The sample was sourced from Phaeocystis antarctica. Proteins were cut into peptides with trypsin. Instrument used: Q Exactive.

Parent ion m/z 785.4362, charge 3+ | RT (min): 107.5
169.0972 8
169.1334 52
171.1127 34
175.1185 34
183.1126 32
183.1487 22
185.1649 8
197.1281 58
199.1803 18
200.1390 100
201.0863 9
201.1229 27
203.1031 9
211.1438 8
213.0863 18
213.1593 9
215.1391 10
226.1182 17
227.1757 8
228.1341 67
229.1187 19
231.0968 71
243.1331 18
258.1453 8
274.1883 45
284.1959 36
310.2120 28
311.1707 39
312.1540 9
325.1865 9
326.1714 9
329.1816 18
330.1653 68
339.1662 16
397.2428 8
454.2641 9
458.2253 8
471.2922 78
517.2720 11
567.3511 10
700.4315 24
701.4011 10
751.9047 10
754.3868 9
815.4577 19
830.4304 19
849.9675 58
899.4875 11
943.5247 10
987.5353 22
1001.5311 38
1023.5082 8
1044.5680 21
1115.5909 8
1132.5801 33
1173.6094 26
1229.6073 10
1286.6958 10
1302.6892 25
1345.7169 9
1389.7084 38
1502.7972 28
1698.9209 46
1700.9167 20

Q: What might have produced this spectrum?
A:
* NLTEVVPVLSGLMWDTKPQVK 0.90

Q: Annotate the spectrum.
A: internal VP-28 at 169.1334 | internal GL at 171.1127 | internal LS-18 at 183.1126 | internal VL-28 at 185.1649 | internal VP at 197.1281 | a2 at 200.1390 | internal LS at 201.1229 | internal TE-28 at 203.1031 | internal TE-18 at 213.0863 | internal VL at 213.1593 | internal LT at 215.1391 | internal PQ at 226.1182 | b2 at 228.1341 | internal EV at 229.1187 | internal TE at 231.0968 | internal LSG at 258.1453 | internal PVL at 310.2120 | b3-18 at 311.1707 | b3-17 at 312.1540 | internal PQV at 325.1865 | b3 at 329.1816 | internal TEV at 330.1653 | internal PVLS at 397.2428 | y4-17 at 454.2641 | b4 at 458.2253 | y4 at 471.2922 | internal PVLSGL at 567.3511 | y6 at 700.4315 | y13^2+ at 751.9047 | y7 at 815.4577 | y15^2+ at 849.9675 | y16^2+ at 899.4875 | y8 at 1001.5311 | y9 at 1132.5801 | y11 at 1302.6892 | y12 at 1389.7084 | y13 at 1502.7972 | y15 at 1698.9209